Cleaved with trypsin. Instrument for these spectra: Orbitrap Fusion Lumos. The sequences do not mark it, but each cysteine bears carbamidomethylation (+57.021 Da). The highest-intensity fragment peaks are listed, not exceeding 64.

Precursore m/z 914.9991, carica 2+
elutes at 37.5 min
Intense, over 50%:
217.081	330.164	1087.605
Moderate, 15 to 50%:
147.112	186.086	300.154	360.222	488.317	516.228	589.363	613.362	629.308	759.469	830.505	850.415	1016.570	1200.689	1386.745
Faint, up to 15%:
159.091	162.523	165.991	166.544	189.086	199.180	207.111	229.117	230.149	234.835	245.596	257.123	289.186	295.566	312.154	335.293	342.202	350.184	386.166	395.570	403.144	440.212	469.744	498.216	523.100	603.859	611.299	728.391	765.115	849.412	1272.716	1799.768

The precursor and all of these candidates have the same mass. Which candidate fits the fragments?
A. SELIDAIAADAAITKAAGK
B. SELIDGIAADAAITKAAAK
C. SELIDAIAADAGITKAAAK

C - SELIDAIAADAGITKAAAK. The number of matched b and y ions is 10 for A, 9 for B and 14 for C.

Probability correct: 0.99
Peak assignments: 217.081 = b2+, 330.164 = b3+, 1087.605 = y12+, 1386.745 = y15+, 1016.570 = y11+, 830.505 = y9+, 759.469 = y8+, 300.154 = IDA internal, 589.363 = y6+, 488.317 = y5+, 1200.689 = y13+, 360.222 = y4+, 629.308 = b6+, 147.112 = y1+, 342.202 = LID internal, 611.299 = b6-H2O+, 189.086 = a2+, 229.117 = ID internal, 289.186 = y3+, 312.154 = b3-H2O+, 230.149 = TK internal